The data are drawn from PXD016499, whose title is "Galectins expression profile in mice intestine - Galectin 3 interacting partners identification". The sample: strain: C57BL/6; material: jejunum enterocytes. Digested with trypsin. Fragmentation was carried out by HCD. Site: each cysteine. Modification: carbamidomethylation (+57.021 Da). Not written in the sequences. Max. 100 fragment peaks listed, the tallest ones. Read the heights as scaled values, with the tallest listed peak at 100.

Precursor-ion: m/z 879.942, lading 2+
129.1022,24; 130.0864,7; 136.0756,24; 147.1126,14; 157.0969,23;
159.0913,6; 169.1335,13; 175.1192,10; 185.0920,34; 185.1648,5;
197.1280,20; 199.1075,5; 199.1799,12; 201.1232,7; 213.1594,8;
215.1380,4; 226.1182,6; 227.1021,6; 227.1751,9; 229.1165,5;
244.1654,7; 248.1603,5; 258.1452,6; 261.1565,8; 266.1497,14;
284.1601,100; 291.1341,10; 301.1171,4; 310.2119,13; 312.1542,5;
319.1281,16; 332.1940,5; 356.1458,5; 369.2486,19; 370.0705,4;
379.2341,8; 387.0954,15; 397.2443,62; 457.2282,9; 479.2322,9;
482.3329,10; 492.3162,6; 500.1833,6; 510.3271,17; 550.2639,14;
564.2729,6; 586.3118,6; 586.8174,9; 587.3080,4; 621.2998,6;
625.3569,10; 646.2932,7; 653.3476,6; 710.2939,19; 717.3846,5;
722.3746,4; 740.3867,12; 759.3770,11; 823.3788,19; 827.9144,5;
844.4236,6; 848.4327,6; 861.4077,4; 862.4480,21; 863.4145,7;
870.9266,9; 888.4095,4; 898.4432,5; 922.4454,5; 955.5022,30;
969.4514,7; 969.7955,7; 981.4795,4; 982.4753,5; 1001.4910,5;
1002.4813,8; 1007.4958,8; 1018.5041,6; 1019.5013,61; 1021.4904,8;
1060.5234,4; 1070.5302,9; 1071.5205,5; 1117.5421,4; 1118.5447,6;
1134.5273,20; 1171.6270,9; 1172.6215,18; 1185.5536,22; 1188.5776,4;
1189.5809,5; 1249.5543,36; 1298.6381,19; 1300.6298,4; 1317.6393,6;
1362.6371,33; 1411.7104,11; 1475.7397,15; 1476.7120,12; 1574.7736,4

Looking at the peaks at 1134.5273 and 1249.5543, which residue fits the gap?
The peaks are 115.0270 apart, matching aspartate (D) with residue mass 115.0269.

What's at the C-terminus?
K, that is, lysine.

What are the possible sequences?
1. SPVLLDDPVLCAM(+15.99)ANK, 99%

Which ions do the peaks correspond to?
y1-18 129.1022
y1-17 130.0864
y1 147.1126
a2 157.0969
internal-PV-28 169.1335
b2 185.0920
internal-VL-28 185.1648
internal-PV 197.1280
internal-LL-28 199.1799
internal-LD-28 201.1232
internal-VL 213.1594
internal-LL 227.1751
internal-LD 229.1165
y2 261.1565
b3-18 266.1497
b3 284.1601
internal-PVL 310.2119
internal-DPV 312.1542
y3 332.1940
a4 369.2486
b4-18 379.2341
b4 397.2443
internal-LLDD 457.2282
y4 479.2322
a5 482.3329
b5-18 492.3162
b5 510.3271
y5 550.2639
b6 625.3569
y6-64 646.2932
internal-PVLLDD 653.3476
y6 710.2939
b7-18 722.3746
b7 740.3867
y7-64 759.3770
y7 823.3788
y15-17^2+ 827.9144
parent-18^2+ 870.9266
y8 922.4454
y9-64 955.5022
y9-17 1002.4813
y9 1019.5013
y10-64 1070.5302
y10 1134.5273
y11-64 1185.5536
y11 1249.5543
y12-64 1298.6381
y12 1362.6371
y13 1475.7397
y14 1574.7736